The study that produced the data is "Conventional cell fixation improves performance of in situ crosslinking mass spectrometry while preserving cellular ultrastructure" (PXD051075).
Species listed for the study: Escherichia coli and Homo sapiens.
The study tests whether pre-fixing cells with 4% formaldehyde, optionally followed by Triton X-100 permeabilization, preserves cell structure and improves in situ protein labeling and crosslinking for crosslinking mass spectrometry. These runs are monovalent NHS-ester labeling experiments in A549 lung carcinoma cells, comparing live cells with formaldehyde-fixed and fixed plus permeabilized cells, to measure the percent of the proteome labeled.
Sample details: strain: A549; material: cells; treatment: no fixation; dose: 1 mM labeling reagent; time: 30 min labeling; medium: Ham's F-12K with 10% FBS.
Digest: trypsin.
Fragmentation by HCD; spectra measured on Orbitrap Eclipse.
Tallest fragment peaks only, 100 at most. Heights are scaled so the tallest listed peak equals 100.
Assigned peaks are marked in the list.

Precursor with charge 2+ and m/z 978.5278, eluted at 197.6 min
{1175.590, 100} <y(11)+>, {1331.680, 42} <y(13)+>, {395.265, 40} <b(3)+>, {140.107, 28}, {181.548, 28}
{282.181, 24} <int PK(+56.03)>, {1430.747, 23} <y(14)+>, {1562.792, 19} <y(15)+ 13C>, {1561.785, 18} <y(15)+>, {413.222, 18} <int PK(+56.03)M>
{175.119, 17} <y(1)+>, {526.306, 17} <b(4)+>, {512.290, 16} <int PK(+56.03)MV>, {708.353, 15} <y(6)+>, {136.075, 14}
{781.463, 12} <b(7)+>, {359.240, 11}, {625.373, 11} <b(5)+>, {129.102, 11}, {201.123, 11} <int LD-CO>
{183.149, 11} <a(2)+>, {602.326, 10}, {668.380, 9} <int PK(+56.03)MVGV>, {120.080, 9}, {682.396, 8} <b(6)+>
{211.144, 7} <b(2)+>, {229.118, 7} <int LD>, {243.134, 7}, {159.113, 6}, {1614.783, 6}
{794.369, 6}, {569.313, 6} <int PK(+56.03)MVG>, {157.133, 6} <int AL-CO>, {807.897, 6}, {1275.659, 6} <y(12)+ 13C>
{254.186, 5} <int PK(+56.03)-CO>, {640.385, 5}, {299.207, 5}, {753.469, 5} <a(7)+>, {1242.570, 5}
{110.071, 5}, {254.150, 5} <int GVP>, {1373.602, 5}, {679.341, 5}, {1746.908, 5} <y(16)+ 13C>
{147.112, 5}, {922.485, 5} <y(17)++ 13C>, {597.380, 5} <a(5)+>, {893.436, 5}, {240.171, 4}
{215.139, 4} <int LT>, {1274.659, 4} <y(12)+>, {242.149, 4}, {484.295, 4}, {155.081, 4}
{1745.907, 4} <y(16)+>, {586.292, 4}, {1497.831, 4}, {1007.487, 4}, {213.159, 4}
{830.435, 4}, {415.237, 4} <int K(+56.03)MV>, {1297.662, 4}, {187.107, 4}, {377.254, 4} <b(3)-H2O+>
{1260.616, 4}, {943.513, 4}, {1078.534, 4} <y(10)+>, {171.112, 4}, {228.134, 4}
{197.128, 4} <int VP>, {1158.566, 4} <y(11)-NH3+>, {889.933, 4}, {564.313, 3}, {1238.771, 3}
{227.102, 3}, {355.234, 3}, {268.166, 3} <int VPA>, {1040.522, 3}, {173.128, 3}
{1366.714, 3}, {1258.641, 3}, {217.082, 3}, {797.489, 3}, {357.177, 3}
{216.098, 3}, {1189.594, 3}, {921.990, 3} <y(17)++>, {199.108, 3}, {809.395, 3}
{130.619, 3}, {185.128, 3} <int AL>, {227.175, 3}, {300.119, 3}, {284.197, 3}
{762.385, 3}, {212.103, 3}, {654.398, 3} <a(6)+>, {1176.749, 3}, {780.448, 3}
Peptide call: LPK(+56.03)MVGVPAALDMMLTGR - high
Modified residues: propionylation on K3
Formula: C86H150N22O23S3
Calculated mass: 1955.0406 Da
Bond coverage: 10 of 17
Stretches of unproven order: A9-D12, M13-G17